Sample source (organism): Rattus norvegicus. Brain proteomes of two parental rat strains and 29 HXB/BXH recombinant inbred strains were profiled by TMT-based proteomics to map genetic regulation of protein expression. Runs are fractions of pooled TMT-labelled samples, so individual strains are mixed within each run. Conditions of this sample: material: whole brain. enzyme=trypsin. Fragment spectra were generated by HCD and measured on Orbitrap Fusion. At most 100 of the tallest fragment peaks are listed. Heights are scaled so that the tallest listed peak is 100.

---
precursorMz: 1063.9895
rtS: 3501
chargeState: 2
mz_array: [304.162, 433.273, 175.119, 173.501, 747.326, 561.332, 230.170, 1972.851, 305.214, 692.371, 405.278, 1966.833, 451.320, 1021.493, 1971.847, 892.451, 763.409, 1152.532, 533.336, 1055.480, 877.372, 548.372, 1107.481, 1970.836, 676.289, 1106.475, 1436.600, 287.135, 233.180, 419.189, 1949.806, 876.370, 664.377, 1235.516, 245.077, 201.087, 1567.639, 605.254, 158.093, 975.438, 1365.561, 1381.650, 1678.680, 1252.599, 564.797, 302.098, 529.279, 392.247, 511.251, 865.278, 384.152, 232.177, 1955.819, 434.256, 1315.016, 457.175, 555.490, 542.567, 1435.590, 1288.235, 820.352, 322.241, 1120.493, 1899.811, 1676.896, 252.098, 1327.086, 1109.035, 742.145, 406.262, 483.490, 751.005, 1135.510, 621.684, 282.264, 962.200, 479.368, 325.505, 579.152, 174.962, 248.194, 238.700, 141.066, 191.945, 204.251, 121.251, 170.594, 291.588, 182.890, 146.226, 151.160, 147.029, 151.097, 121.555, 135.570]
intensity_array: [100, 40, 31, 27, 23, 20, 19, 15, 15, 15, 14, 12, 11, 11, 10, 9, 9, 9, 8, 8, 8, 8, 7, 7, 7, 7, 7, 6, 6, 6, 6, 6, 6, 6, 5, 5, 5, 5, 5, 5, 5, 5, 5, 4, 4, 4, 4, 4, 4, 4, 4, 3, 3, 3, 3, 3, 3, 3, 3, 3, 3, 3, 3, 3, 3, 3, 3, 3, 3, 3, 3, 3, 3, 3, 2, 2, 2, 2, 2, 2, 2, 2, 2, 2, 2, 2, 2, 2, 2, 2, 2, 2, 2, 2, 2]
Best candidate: (+304.21)-QQMAEEMVEAAGEDER (almost certain, 99%)
Mods: a TMTpro tag on the N-terminus; Explained intensity: 58%; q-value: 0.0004; Observed mass: 2125.964 Da
Peak labels:
158.093  y1-NH3+
175.119  y1+
201.087  int. AE
245.077  int. ED
287.135  y2-NH3+
302.098  int. GED
304.162  y2+
305.214  tag ion
405.278  a1+
419.189  y3+
433.273  b1+
533.336  a2+
561.332  b2+
605.254  y5+
664.377  a3+
676.289  y6+
692.371  b3+
747.326  y7+
763.409  b4+
876.370  y8+
892.451  b5+
975.438  y9+
1021.493  b6+
1055.480  p-NH3++
1106.475  y10+
1107.481  y10+ isotope
1135.510  b7-NH3+
1152.532  b7+
1235.516  y11+
1435.590  y13+